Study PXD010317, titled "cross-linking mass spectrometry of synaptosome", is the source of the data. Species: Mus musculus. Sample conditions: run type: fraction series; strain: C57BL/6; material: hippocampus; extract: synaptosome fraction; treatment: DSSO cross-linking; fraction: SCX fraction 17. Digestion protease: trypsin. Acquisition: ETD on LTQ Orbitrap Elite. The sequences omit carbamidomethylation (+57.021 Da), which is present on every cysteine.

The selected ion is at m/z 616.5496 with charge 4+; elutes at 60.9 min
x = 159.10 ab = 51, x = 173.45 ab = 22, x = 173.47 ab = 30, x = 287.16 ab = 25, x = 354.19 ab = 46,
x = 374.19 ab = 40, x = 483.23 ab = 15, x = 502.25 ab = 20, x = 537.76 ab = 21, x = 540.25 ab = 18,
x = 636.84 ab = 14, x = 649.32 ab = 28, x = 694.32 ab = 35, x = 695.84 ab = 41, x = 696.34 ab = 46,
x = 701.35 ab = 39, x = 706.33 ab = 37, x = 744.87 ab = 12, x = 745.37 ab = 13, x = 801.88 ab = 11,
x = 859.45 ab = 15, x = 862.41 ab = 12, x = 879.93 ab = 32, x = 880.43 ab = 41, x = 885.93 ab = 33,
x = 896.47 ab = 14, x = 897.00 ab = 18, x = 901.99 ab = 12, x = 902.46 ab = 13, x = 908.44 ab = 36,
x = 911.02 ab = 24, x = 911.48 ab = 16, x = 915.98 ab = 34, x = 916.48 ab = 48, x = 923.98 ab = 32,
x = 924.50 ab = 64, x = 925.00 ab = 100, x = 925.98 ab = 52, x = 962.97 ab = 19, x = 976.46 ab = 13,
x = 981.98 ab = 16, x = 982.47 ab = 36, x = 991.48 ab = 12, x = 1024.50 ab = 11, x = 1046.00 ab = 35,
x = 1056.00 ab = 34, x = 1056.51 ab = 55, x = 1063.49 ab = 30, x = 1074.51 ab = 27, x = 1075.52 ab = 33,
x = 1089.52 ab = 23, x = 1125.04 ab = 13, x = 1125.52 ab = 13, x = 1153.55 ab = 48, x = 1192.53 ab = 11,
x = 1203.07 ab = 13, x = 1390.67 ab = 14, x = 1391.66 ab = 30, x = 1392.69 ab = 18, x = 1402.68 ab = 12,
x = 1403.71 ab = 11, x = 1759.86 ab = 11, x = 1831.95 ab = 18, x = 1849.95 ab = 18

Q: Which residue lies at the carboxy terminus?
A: The residue is arginine (R).

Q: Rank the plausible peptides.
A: QAHEGGPAPNSEVVRPDGFQSQR (99%)

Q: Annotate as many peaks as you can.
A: 1056.51 z20++ isotope, 159.10 z1, 1153.55 c22++, 696.34 c14++ isotope, 354.19 c3, 695.84 c14++, 880.43 c17++ isotope, 374.19 z3, 701.35 z12++, 706.33 z6, 908.44 c18++, 694.32 c7, 1046.00 c20++, 1056.00 z20++, 885.93 z16++, 1075.52 z9+H, 879.93 c17++, 1063.49 c11, 649.32 z5, 1074.51 z9, 287.16 z2, 1089.52 c21++, 537.76 z9++, 502.25 z4, 962.97 z18++, 540.25 c5, 981.98 c19++, 483.23 c4, 636.84 z11++, 1390.67 c14, 745.37 z13++ isotope, 976.46 c10, 862.41 c9, 991.48 z19++, 744.87 z13++, 801.88 z14++, 1192.53 c12

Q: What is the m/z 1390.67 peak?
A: m/z 1390.67, ion c14, the first 14 residues (QAHEGGPAPNSEVV), charge 1+.

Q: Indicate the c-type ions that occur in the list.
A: c3, c4, c5, c7, c9, c10, c11, c12, c14, c17, c18, c19, c20, c21 and c22.